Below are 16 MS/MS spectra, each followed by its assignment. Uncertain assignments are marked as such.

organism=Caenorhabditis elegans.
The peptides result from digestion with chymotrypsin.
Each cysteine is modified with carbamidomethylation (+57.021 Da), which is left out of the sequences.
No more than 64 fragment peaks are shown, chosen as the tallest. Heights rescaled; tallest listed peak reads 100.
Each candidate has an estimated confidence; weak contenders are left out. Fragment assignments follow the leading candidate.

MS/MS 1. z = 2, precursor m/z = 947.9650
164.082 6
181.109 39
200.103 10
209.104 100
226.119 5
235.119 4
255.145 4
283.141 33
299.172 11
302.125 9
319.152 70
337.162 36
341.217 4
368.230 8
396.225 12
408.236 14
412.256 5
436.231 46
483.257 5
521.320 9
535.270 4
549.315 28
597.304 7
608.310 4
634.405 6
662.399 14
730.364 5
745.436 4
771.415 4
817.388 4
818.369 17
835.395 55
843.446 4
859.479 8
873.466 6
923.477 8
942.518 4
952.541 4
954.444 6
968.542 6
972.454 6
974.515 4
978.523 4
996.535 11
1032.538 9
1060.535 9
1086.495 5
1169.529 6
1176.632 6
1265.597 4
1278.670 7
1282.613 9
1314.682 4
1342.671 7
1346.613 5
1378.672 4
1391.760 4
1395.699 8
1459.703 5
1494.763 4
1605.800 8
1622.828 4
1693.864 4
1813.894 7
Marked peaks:
y8	835.395
y9 +H	972.454
y10 +N	1086.495
y12 +IM(ox)	1346.613
y13 +I	1459.703
b2 +HA	209.104
b3 +Q	337.162
b4 +V	436.231
b5 +I	549.315
b6 +I	662.399
b8 +M(ox)N	923.477
b9 +H	1060.535
b12 +PGQ	1342.671
y8-H2O	817.388
y8-NH3	818.369
y9-H2O	954.444
y11-CH4SO	1169.529
y12-CH4SO	1282.613
y13-CH4SO	1395.699
y14-CH4SO	1494.763
y15-CH4SO	1622.828
y16-CH4SO	1693.864
b3-H2O	319.152
b7-CH4SO	745.436
b8-CH4SO	859.479
b9-CH4SO	996.535
b12-CH4SO	1278.670
b13-CH4SO	1391.760
a2	181.109
a4	408.236
a5	521.320
a6	634.405
a9	1032.538
a12	1314.682
internal AQ	200.103
internal HP	235.119
internal PGQ	283.141
internal AQV	299.172
internal QVI	341.217
internal PGQI	396.225
internal AQVI	412.256
internal PGQIS	483.257
internal PGQISN	597.304
Call: HAQVIIM(ox)NHPGQISNGY (near certain)
Precursor error: -0.1 ppm; Intensity explained: 86%

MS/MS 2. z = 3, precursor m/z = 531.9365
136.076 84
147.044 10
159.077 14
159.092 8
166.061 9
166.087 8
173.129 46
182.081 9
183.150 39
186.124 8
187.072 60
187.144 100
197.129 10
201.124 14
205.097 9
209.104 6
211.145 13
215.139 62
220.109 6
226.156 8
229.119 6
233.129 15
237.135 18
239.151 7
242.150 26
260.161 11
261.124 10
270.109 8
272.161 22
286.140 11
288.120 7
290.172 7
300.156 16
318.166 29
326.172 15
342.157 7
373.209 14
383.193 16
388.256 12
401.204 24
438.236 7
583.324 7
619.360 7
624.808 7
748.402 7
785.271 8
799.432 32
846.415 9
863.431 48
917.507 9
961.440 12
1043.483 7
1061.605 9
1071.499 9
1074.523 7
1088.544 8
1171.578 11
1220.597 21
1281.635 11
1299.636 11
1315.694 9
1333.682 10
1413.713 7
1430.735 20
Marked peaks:
y2 +QL	260.161
y3 +K	388.256
y8	917.507
y11 +DGM	1220.597
y12 +L	1333.682
y13 +P	1430.735
b2 +YP	261.124
y2-H2O	242.150
y10-NH3	1088.544
y13-NH3	1413.713
a2	233.129
Imm-Y	136.076
Call: YPLDGMGKDTQKQL (very likely)
Precursor error: +0.5 ppm; Intensity explained: 21%

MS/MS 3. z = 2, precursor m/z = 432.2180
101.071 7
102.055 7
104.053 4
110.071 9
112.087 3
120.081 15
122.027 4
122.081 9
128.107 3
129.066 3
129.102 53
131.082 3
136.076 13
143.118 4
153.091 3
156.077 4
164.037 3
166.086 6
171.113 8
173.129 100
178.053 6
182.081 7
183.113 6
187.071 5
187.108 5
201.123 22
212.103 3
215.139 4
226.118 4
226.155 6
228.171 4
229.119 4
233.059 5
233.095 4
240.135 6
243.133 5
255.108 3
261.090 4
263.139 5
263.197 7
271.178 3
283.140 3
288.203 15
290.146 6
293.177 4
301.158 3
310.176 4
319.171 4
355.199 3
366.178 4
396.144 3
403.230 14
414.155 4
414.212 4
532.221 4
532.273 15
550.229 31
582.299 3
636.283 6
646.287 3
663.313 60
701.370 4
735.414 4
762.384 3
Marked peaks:
y2 +RL	288.203
y3 +D	403.230
y4 +E	532.273
y5 +M	663.313
y6 +V	762.384
b2 +TV	201.123
y2-NH3	271.178
y5-NH3	646.287
b2-H2O	183.113
a2	173.129
internal ME-CO	233.095
internal ME	261.090
internal MEDR	532.221
Imm-E	102.055
Imm-M	104.053
Imm-R-NH3	112.087
Call: TVMEDRL (near certain)
Precursor error: -0.5 ppm; Intensity explained: 46%

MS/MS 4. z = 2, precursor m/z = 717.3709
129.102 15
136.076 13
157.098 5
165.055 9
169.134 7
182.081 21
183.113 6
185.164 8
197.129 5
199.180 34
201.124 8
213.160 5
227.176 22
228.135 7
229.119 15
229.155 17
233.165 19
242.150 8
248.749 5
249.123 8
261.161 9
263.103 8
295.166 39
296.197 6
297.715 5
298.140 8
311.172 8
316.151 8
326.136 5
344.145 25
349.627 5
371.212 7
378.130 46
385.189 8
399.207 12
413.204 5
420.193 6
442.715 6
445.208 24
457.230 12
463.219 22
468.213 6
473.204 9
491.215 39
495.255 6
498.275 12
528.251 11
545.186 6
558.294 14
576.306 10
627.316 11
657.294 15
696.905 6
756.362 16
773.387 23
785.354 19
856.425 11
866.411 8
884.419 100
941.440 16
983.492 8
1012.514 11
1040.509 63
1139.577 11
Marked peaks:
y1 +Y	182.081
y2 +I	295.166
b2 +VP	197.129
b4 +MG	385.189
b5 +I	498.275
b6 +E	627.316
b7 +E	756.362
b8 +Q	884.419
b9 +V	983.492
b10 +G	1040.509
b11 +V	1139.577
b8-H2O	866.411
a2	169.134
a8	856.425
a10	1012.514
internal PMGI	399.207
internal PMGIE	528.251
internal PMGIEE	657.294
Imm-Y	136.076
Call: VPMGIEEQVGVIY (near certain)
Precursor error: +0.0 ppm; Intensity explained: 41%

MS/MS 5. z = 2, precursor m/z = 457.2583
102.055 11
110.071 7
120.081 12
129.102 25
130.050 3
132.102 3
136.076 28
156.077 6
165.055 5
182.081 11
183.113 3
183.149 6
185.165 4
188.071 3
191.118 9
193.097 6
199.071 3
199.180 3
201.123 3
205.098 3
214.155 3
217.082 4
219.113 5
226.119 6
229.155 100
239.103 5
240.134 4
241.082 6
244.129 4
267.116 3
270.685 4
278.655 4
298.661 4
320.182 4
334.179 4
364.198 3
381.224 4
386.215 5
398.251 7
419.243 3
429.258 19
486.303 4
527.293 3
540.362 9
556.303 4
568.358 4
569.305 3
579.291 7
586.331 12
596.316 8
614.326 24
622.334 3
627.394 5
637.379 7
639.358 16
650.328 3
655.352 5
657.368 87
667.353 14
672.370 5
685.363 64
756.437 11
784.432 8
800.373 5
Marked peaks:
y1 +L	132.102
y2 +P	229.155
y6	672.370
b3 +QLR	398.251
b4 +E	527.293
b5 +S	614.326
b6 +A	685.363
b3-NH3	381.224
b5-H2O	596.316
b5-H2O 2+	298.661
b6-H2O	667.353
b6-H2O 2+	334.179
a2	214.155
a5	586.331
a6	657.368
Imm-E	102.055
Call: QLRESAPL (near certain)
Precursor error: -0.9 ppm; Intensity explained: 53%

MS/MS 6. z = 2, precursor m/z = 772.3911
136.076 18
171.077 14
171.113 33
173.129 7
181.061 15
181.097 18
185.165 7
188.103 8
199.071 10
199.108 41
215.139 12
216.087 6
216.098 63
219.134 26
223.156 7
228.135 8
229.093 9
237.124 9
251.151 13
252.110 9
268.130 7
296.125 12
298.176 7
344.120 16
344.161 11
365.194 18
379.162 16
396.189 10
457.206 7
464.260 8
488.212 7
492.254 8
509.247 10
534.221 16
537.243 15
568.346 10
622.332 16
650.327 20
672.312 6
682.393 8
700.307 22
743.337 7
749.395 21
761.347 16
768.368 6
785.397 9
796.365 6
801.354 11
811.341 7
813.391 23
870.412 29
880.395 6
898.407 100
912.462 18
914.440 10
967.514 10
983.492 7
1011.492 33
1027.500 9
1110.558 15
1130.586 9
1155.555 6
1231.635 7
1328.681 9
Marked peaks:
y2 +SL	219.134
y5 +HLV	568.346
y6 +N	682.393
y9 +GDL	967.514
y10 +Y	1130.586
y11 +T	1231.635
y12 +P	1328.681
b2 +TN	216.098
b2-NH3	199.071
b3-NH3	296.125
b4-H2O	396.189
a2	188.103
internal LNH	365.194
internal NHLV	464.260
internal PTYGD	534.221
Imm-Y	136.076
Call: TNPTYGDLNHLVSL (near certain)
Precursor error: -0.1 ppm; Intensity explained: 25%

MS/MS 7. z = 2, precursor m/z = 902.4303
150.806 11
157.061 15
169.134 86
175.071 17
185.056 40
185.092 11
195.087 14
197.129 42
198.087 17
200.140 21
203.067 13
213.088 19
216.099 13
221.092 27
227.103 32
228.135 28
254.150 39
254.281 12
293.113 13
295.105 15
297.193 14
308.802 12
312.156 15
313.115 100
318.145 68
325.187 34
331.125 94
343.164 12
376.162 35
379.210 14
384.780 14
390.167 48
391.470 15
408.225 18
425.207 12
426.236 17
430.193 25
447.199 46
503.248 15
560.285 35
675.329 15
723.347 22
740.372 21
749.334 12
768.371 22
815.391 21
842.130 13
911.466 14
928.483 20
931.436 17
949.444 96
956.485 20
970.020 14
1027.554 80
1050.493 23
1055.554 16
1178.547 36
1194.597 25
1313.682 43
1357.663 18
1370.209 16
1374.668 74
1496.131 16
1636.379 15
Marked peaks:
y3 +GHY	376.162
y4 +A	447.199
y5 +L	560.285
y6 +Y	723.347
y8 +PE	949.444
y9 +T	1050.493
y11 +GA	1178.547
y13 +PV	1374.668
b2 +DS	203.067
b3 +Q	331.125
b4 +V	430.193
b13	1357.663
y8-H2O	931.436
b2-H2O	185.056
b3-H2O	313.115
a2	175.071
internal VGA	228.135
internal PVG	254.150
internal QVP	325.187
internal LAGH	379.210
internal PEY	390.167
internal PVGAT	426.236
internal PEYL	503.248
Call: DSQVPVGATPEYLAGHY (near certain)
Precursor error: -0.8 ppm; Intensity explained: 49%

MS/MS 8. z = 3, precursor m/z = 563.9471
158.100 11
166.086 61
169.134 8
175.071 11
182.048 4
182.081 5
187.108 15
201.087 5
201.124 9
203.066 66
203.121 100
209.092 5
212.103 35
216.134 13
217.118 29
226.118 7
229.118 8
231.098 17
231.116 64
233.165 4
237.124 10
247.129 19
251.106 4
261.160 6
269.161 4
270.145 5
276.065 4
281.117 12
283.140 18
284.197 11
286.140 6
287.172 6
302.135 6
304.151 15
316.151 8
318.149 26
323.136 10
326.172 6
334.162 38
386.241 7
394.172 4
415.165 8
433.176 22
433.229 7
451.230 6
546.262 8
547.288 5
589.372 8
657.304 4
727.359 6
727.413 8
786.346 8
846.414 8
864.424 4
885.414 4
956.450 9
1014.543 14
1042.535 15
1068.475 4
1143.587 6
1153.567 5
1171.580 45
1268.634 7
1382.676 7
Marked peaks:
y1 +F	166.086
y2 +A	237.124
b2 +SK	216.134
b3 +A	287.172
b4 +V	386.241
b8	846.414
b10 +PV	1042.535
b11 +E	1171.580
b12 +P	1268.634
b13 +N	1382.676
b14 2+ +A	727.359
b3-H2O	269.161
b3-NH3	270.145
b11-H2O	1153.567
a10	1014.543
a11	1143.587
internal PNA	283.140
internal PVE	326.172
Call: SKAVGKDCPVEPNAAF (near certain)
Precursor error: +0.2 ppm; Intensity explained: 26%

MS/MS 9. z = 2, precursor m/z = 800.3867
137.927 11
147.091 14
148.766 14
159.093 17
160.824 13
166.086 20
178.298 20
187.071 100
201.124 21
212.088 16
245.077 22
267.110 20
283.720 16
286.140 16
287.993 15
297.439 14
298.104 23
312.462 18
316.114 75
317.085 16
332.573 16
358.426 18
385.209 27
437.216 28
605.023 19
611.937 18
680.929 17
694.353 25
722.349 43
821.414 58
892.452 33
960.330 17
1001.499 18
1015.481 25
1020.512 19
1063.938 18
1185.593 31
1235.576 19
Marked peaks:
y1 +F	166.086
y9	1015.481
y11 +GL	1185.593
b2 +AD	187.071
b3 +E	316.114
b12	1235.576
b3-H2O	298.104
internal EVG	286.140
internal VGLD	385.209
internal VAEH	437.216
Call: ADEVGLDVAEHVAQF (very likely)
Precursor error: +0.7 ppm; Intensity explained: 39%

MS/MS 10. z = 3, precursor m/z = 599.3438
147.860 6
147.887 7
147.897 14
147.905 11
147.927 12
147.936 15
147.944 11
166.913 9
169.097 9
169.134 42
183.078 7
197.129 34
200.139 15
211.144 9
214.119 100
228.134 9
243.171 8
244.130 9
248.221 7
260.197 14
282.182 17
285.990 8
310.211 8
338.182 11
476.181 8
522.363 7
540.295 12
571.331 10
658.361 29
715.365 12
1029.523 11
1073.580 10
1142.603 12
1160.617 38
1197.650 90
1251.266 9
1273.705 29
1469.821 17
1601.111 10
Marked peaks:
y2 +KL	260.197
y9	1073.580
y10 +S	1160.617
y11 +L	1273.705
y13 +PV	1469.821
b2 +VN	214.119
y2-NH3	243.171
y10-H2O	1142.603
internal LPV	310.211
Call: VNLPVLSEEQKLADKL (very likely)
Precursor error: +0.3 ppm; Intensity explained: 34%

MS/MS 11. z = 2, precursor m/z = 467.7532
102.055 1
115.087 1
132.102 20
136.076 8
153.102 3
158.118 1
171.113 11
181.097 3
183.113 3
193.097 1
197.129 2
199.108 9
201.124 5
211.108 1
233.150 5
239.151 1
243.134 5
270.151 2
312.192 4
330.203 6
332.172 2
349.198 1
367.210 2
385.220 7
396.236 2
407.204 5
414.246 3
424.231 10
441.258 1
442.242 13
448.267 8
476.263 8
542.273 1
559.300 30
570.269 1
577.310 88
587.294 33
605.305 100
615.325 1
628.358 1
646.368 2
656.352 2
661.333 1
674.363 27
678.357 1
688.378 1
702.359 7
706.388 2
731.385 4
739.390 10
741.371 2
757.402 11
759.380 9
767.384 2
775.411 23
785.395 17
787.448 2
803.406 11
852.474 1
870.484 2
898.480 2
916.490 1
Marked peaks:
y1 +L	132.102
y2 +T	233.150
y3 +P	330.203
y6 +RGY	706.388
b3 +EVR	385.220
b4 +G	442.242
b5 +Y	605.305
b6 +P	702.359
b7 +T	803.406
y3-H2O	312.192
y6-H2O	688.378
y7-H2O	787.448
b2-H2O	211.108
b3-H2O	367.210
b4-H2O	424.231
b5-H2O	587.294
b7-H2O	785.395
a1	102.055
a2	201.124
a4	414.246
a5	577.310
a6	674.363
a7	775.411
internal PT-CO	171.113
internal PT-H2O	181.097
internal PT	199.108
internal VRGY	476.263
Imm-Y	136.076
Call: EVRGYPTL (toss-up); EVRGYPTI (toss-up)

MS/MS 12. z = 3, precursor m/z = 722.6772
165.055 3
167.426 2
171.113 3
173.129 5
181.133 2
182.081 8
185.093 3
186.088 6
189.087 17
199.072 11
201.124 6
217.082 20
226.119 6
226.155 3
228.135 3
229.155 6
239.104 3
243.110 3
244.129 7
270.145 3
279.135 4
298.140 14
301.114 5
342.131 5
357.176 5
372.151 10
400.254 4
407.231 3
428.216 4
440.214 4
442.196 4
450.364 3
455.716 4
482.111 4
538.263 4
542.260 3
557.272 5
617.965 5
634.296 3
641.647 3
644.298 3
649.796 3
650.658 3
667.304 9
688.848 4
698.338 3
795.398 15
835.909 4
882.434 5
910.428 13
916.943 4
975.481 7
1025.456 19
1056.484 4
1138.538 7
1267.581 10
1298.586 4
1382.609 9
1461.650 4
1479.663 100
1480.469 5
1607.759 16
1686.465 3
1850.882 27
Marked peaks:
y1 +Y	182.081
y4 +RAE	538.263
y5 +E	667.304
y6 +K	795.398
y7 +D	910.428
y7 2+	455.716
y8 +D	1025.456
y9 +L	1138.538
y10 +E	1267.581
y10 2+	634.296
y11 +D	1382.609
y12 +P	1479.663
y13 +K	1607.759
y15 2+ +GV	882.434
y16 +S	1850.882
y17 2+ +V	975.481
y17 3+	650.658
b2 +DT	217.082
y12-H2O	1461.650
y16-H2O 2+	916.943
b2-H2O	199.072
b3-H2O	298.140
b5-H2O	442.196
a2	189.087
internal TV-CO	173.129
internal TV	201.124
internal KP	226.155
internal DK	244.129
internal PDE	342.131
Call: DTVSGVKPDELDDKERAEY (near certain)
Precursor error: -1.2 ppm; Intensity explained: 72%

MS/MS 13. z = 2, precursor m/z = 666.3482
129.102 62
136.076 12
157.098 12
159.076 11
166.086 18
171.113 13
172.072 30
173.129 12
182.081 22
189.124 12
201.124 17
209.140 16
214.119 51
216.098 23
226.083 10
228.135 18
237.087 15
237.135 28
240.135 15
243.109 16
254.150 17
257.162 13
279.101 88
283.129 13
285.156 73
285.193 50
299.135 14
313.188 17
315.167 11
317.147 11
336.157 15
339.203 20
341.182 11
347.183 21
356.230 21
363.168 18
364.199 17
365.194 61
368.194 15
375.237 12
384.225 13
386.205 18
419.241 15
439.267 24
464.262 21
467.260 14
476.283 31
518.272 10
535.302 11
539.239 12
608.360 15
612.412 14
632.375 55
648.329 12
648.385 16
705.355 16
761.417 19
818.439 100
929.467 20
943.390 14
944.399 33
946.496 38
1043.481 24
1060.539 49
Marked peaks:
y3 +SRL	375.237
y4 +T	476.283
y6 +GV	632.375
y7 +E	761.417
y8 +G	818.439
y9 +Q	946.496
y10 +N	1060.539
b2 +AS	159.076
b4 +LN	386.205
y9-NH3	929.467
b3-H2O	254.150
b4-H2O	368.194
internal SLN	315.167
Call: ASLNQGEGVTSRL (near certain)
Precursor error: -1.7 ppm; Intensity explained: 26%

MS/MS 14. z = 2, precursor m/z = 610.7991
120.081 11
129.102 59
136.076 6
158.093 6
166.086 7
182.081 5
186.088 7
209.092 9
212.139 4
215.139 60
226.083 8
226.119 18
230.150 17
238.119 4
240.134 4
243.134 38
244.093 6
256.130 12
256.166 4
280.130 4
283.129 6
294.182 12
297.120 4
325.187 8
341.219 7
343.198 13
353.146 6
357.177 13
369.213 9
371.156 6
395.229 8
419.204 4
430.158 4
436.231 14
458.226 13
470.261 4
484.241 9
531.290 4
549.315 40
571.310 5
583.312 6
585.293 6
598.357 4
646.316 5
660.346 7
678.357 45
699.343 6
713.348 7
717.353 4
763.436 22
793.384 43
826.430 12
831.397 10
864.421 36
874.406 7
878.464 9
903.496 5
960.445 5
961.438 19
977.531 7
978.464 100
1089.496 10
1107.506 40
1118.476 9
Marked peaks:
y1 +F	166.086
y2 +N	280.130
y3 +R	436.231
y4 +L	549.315
y5 +E	678.357
y6 +D	793.384
y7 +A	864.421
y8 +N	978.464
y9 +E	1107.506
b2 +IE	243.134
b3 +N	357.177
y3-NH3	419.204
y5-H2O	660.346
y8-H2O	960.445
y8-NH3	961.438
y9-H2O	1089.496
a2	215.139
internal NA-CO	158.093
internal NA	186.088
internal EN-H2O	226.083
internal EN	244.093
internal ENAD	430.158
Imm-F	120.081
Call: IENADELRNF (near certain)
Precursor error: +0.3 ppm; Intensity explained: 59%

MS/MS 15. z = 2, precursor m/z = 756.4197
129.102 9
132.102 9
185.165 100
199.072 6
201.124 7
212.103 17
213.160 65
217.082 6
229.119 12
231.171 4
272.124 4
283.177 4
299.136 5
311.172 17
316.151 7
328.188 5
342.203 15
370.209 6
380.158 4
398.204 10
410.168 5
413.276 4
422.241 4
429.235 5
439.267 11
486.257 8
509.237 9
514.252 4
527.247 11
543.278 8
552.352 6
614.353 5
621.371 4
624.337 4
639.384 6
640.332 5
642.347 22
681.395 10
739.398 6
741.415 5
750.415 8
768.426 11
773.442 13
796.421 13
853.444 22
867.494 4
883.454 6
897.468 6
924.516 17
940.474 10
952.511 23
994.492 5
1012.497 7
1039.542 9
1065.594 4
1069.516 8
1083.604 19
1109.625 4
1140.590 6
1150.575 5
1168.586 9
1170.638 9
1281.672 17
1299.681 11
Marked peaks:
y1 +L	132.102
y2 +V	231.171
y7	773.442
y10 +PNV	1083.604
y11 +S	1170.638
y12 +E	1299.681
b2 +IV	213.160
b3 +E	342.203
b4 +S	429.235
b6 +PN	640.332
b7 +V	739.398
b8 +K	867.494
b10 +LE	1109.625
b12 +DG	1281.672
y5-H2O	514.252
y10-H2O	1065.594
a2	185.165
internal ES-H2O	199.072
internal VE-CO	201.124
internal PN	212.103
internal ES	217.082
internal VE	229.119
internal DGV	272.124
internal SPN	299.136
internal PNV	311.172
internal VES	316.151
internal SPNV	398.204
internal PNVK	439.267
internal KLED	486.257
internal PNVKL	552.352
internal PNVKLE	681.395
Call: IVESPNVKLEDGVL (near certain)
Precursor error: +0.4 ppm; Intensity explained: 60%

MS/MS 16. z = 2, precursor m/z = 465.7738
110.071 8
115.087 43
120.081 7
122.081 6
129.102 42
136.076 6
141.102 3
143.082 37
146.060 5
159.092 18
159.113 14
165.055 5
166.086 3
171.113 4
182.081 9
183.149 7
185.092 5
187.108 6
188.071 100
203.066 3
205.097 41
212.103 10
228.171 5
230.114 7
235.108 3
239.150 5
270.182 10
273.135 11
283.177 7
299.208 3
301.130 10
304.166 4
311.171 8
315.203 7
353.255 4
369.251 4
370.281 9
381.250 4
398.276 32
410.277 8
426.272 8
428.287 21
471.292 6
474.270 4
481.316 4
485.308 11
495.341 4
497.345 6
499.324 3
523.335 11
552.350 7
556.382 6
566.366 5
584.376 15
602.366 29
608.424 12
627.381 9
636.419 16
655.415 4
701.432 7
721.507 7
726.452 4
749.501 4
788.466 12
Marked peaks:
y1 +W	205.097
y2 +V	304.166
y4 +IG	474.270
y5 +K	602.366
y6 +V	701.432
y7 +S	788.466
b2 +AA	143.082
b3 +S	230.114
b7	627.381
b8 +V	726.452
b3-H2O	212.103
b4-H2O	311.171
b6-H2O	552.350
a2	115.087
internal IGV	270.182
internal KIG	299.208
internal SVK	315.203
internal VKIG	398.276
internal SVKI	428.287
Imm-W	159.092
Call: AASVKIGVW (near certain)
Precursor error: -0.4 ppm; Intensity explained: 43%